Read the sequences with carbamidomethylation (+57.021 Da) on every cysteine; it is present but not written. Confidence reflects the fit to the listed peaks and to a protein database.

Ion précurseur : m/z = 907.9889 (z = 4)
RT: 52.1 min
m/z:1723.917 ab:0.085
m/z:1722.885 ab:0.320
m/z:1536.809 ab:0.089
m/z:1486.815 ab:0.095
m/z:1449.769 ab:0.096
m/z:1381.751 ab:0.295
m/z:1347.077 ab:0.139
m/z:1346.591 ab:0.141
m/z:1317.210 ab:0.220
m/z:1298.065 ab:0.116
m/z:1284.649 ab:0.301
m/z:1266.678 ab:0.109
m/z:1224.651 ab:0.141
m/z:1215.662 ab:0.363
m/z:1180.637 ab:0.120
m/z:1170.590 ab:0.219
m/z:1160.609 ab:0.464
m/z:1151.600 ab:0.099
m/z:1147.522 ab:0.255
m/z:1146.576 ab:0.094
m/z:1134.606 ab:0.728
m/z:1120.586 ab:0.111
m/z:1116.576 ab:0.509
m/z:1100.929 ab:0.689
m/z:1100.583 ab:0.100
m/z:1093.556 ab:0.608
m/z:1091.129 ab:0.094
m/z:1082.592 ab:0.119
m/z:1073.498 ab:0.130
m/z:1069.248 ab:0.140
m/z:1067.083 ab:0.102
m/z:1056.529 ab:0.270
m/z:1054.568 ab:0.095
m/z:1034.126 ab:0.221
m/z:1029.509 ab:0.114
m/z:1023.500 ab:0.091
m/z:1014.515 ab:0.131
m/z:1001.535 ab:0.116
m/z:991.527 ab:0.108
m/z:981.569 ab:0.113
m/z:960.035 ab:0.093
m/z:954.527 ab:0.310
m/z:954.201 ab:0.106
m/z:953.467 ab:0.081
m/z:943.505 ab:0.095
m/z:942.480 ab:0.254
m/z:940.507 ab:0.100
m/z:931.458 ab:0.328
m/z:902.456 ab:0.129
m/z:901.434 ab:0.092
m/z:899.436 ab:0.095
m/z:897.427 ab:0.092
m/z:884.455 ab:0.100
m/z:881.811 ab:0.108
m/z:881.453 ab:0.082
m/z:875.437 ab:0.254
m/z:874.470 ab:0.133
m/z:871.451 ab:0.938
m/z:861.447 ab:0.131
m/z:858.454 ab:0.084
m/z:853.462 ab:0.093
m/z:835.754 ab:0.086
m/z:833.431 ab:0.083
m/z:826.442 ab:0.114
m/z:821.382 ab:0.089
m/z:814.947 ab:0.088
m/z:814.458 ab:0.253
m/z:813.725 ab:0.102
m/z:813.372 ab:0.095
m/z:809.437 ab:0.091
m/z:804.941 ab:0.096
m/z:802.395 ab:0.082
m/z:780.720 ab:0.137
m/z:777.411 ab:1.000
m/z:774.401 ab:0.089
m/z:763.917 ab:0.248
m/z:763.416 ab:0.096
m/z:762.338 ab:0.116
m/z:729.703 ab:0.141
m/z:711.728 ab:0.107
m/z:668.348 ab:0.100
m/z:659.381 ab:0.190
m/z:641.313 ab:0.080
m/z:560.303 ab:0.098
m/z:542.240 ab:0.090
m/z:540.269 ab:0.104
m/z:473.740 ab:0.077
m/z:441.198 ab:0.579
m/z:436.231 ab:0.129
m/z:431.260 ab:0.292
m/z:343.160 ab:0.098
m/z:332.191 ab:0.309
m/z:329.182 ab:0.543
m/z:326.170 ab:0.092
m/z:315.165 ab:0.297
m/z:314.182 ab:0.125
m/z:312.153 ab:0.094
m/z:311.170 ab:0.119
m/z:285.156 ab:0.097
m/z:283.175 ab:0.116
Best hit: VQTPEVDVKGKKPDIDITGPKVDINAPDVEVQGK, probability 0.99
Explained intensity: 46%; Protein: Neuroblast differentiation-associated protein AHNAK (AHNAK, Q09666); Position in protein: 3364-3397; Taxon: Homo sapiens; Observed mass: 3627.926 Da
Peak assignments: GPK internal (283.175); VQG internal (285.156); b_3-H2O+ (311.170); b_3-NH3+ (312.153); y_3-H2O+ (314.182); y_3-NH3+ (315.165); PEV internal (326.170); b_3+ (329.182); y_3+ (332.191); DIN internal (343.160); y_4+ (431.260); y_8++ (436.231); PEVD internal (441.198); PEVDV internal (540.269); y_5+ (560.303); y_6+ (659.381); y_7+ (774.401); y_15++ (804.941); b_15-NH3++ (809.437); y_16++ (833.431); y_8+ (871.451); y_18++ (940.507); y_9+ (942.480); y_27+++ (954.201); y_27+++ iso1 (954.527); y_20++ (1054.568); y_10+ (1056.529); y_31+++ (1100.929); y_32+++ (1134.606); y_11-H2O+ (1151.600); y_22++ (1160.609); y_23-H2O++ (1215.662); y_23++ (1224.651); y_12+ (1284.649); y_25++ (1317.210)

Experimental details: organism=Homo sapiens. Sample details: clinical group: rheumatoid arthritis; material: CD14+ monocytes; method: LC-MS/MS Q Exactive. Cleaved with trypsin. Acquired with HCD fragmentation.